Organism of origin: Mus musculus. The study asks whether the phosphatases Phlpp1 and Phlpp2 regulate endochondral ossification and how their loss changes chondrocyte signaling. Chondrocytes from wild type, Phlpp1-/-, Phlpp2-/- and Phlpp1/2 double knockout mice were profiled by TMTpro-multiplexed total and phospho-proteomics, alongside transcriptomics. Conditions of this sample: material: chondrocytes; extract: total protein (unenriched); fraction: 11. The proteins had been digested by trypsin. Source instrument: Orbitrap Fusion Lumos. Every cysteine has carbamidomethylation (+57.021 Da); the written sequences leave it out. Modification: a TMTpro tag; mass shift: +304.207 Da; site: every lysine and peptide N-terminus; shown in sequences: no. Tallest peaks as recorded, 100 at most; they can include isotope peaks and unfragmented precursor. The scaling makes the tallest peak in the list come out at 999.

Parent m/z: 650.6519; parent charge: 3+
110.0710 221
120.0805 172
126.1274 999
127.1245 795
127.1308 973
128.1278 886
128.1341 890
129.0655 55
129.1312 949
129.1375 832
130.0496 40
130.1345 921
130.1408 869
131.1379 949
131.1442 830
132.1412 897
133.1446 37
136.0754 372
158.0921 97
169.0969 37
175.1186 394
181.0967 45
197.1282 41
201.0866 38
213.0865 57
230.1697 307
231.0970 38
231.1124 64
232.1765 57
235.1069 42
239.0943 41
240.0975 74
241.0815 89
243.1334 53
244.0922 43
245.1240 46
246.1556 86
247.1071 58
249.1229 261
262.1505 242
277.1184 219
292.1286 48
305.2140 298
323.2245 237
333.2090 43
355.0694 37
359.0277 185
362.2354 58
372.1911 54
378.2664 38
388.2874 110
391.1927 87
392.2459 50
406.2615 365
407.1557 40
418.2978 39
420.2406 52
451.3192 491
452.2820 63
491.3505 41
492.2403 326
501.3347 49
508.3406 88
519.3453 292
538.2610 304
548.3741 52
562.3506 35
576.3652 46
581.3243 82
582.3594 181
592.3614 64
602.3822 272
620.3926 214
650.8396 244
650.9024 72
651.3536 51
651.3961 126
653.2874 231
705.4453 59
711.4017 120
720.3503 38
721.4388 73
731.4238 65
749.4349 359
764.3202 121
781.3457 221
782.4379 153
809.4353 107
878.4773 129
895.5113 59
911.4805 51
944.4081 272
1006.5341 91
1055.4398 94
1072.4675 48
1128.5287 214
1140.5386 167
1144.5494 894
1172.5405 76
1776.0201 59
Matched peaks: 120.0805 imm(F) | 126.1274 tag reporter | 127.1245 tag reporter | 127.1308 tag reporter | 128.1278 tag reporter | 128.1341 tag reporter | 129.1312 tag reporter | 129.1375 tag reporter | 130.1345 tag reporter | 130.1408 tag reporter | 131.1379 tag reporter | 131.1442 tag reporter | 132.1412 tag reporter | 133.1446 tag reporter | 136.0754 imm(Y) | 158.0921 y1-NH3+ | 175.1186 y1+ | 245.1240 y2-NH3+ | 262.1505 y2+ | 305.2140 tag ion | 378.2664 a1+ | 391.1927 y3+ | 406.2615 b1+ | 407.1557 int(YQD) | 491.3505 a2+ | 501.3347 b2-H2O+ | 519.3453 b2+ | 538.2610 y4+ | 602.3822 b3-H2O+ | 620.3926 b3+ | 653.2874 y5+ | 721.4388 a4+ | 731.4238 b4-H2O+ | 749.4349 b4+ | 764.3202 y6-NH3+ | 781.3457 y6+ | 878.4773 b5+ | 944.4081 y7+ | 1006.5341 b6+ | 1055.4398 y8-NH3+ | 1072.4675 y8+
Putative IDs:
1. TLTEEQYQDFESR (prob. 0.99)
Precursor mass error: -0.0 ppm | Intensity explained: 70% | Bonds covered: 12 of 12 | Protein match: Probable phospholipid-transporting ATPase IIB (Atp9b, P98195) | Location: 693-705 | Species: Mus musculus | Observed mass: 1948.934 Da | Order not shown by the fragments: none